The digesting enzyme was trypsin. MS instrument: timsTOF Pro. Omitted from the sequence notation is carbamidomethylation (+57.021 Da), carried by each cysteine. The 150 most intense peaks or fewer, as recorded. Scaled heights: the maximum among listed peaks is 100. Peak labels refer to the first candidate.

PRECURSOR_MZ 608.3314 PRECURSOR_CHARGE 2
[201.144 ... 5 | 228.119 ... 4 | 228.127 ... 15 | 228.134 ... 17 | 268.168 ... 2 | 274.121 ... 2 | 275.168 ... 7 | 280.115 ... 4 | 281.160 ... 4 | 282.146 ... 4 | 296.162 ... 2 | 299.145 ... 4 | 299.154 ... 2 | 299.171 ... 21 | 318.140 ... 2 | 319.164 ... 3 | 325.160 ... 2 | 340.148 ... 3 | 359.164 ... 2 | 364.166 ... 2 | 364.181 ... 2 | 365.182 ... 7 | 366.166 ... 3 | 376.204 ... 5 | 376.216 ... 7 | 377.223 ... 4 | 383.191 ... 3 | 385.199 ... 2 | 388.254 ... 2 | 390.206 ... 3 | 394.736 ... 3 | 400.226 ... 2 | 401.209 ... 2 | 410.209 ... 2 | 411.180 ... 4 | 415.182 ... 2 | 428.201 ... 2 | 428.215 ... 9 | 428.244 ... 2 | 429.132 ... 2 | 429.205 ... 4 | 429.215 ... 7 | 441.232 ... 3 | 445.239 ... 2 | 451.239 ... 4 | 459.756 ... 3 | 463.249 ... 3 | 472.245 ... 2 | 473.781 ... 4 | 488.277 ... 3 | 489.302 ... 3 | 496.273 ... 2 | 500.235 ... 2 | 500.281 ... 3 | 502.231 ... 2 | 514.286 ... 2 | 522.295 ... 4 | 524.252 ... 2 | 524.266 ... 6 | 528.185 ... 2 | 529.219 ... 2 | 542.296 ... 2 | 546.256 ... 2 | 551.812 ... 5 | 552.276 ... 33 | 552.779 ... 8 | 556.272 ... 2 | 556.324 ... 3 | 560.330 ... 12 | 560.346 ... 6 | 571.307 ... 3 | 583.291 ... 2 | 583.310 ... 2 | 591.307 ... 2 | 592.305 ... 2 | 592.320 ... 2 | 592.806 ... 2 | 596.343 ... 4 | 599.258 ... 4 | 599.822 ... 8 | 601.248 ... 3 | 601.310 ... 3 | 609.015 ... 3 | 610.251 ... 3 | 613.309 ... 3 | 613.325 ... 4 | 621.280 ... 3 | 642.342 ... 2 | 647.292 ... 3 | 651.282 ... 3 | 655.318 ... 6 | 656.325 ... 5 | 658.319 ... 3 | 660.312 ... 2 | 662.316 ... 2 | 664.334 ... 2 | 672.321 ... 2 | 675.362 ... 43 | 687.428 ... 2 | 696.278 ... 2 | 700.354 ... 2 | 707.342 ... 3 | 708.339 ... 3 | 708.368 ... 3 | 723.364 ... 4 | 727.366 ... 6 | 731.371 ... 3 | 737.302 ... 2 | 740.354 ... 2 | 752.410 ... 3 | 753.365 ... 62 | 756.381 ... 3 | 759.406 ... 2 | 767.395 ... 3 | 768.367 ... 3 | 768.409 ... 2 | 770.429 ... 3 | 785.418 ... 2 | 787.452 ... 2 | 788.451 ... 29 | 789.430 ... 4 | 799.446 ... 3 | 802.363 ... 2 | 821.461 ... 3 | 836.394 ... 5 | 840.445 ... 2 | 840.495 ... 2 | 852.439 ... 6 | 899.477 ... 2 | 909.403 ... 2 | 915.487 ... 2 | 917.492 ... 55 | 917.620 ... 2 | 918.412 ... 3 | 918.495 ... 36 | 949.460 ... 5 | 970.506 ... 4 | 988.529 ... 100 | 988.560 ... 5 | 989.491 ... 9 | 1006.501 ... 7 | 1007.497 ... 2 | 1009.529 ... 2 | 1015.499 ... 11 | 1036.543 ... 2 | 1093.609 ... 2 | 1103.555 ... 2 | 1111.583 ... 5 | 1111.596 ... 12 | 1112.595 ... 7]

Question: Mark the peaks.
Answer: 275.17 is y3 +AGK, 376.22 is y4 +T, 489.30 is y5 +I, 560.35 is y6 +A, 675.36 is y7 +D, 788.45 is y8 +I, 394.74 is y8(2+), 917.49 is y9 +E, 988.53 is y10 +A, 228.13 is b2 +NL, 299.17 is b3 +A, 428.22 is b4 +E, 727.37 is b7 +IDA, 840.45 is b8 +I, 770.43 is y8-H2O, 899.48 is y9-H2O, 970.51 is y10-H2O, 542.30 is y11-H2O(2+), 281.16 is b3-H2O, 282.15 is b3-NH3, 410.21 is b4-H2O, 411.18 is b4-NH3, 524.27 is b5-NH3, 599.82 is precursor-NH3(2+), 918.50 is y9 13C

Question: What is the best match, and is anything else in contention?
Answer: NLAEIDAITAGK
Confidence: very high, 99%

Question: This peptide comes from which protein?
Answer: Peptidyl-dipeptidase DCP (CCNA_03816, A0A0H3CG38), residues 65 to 76.